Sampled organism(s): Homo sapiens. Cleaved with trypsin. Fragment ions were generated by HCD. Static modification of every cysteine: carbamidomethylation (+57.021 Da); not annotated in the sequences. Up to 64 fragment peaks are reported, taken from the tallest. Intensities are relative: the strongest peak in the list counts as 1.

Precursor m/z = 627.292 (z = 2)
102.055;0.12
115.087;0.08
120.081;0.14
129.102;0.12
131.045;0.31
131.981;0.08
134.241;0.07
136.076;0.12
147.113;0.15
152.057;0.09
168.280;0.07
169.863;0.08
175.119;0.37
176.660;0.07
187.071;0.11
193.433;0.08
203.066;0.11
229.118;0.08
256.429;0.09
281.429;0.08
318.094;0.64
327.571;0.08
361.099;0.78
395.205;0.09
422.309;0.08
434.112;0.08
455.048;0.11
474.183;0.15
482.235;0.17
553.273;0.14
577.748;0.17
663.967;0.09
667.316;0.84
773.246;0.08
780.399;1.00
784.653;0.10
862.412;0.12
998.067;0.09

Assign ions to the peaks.
y(1) 175.119, y(3) 395.205, y(4) 482.235, y(5) 553.273, y(6) 667.316, y(7) 780.399, b(1) 131.045, b(3) 361.099, b(4) 474.183, int DI 229.118, imm Y 136.076

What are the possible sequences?
(carb)-SDDIINASGYR
Conf.: 99%

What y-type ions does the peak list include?
y1, y3, y4, y5, y6 and y7.